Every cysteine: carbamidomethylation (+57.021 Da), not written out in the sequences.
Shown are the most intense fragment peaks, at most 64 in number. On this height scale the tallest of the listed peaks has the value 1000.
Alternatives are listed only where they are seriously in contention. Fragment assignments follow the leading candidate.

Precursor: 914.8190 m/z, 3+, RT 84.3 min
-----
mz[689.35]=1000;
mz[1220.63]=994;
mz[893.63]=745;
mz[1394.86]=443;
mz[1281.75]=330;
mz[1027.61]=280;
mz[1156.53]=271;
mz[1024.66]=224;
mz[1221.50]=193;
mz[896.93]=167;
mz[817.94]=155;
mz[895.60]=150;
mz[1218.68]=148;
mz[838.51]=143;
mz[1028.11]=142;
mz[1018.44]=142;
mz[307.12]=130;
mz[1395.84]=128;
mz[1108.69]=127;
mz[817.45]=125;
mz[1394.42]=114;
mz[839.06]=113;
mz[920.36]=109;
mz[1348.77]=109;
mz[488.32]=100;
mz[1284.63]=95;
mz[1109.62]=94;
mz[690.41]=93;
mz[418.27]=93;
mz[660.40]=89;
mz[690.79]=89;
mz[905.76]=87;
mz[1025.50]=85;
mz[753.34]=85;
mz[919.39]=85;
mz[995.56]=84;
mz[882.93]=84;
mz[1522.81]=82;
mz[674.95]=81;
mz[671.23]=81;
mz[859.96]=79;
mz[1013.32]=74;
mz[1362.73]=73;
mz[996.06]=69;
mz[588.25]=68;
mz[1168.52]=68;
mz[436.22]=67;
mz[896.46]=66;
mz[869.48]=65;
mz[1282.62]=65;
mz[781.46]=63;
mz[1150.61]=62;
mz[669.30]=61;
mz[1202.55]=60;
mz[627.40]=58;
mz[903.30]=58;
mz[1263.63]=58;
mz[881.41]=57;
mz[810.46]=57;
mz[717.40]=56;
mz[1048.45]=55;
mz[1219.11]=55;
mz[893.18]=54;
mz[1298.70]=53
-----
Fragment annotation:
ion	m/z
y2	307.12
y3-18	418.27
y3	436.22
y13^3	488.32
b6	669.30
y12^2	674.95
y6	689.35
y6 isotope	690.41
b15^2	810.46
y16^2	859.96
b8	895.60
b8 isotope	896.46
y9-18 or b19-18^2	1018.44
b9	1024.66
b9 isotope	1025.50
b19^2	1027.61
b11-18	1150.61
y11-18	1202.55
b23^2	1218.68
y11	1220.63
y11 isotope	1221.50
b12	1281.75
b12 isotope	1282.62
b24^2	1298.70
y12	1348.77
b13	1394.86
b13 isotope	1395.84
b14	1522.81
Rank 1: LRENGVLLEGSLLKPSM[Oxidation]TVPGVECK
Match probability: 0.99
Modified residues: oxidation on M17
Formula: C118H204N32O38S2
Mass error: -3.8 ppm
Explained intensity: 57%
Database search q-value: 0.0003
From protein: Fructose-bisphosphate aldolase (AB1Y20_009812, A0AB34K5M0)
Location: 250-274
Protein's organism: Prymnesium parvum
Measured neutral mass: 2741.435 Da
Residues the ladder does not order: L1-V6, G10-L12, S16-V19, P20-V22

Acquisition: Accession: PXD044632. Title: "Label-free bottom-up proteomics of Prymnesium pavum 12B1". The sample was prepared from Prymnesium parvum. For digestion, trypsin was used. Spectra were acquired by CID fragmentation; the instrument was Orbitrap Fusion. Fragment masses are of low resolution, good to about 0.5 m/z.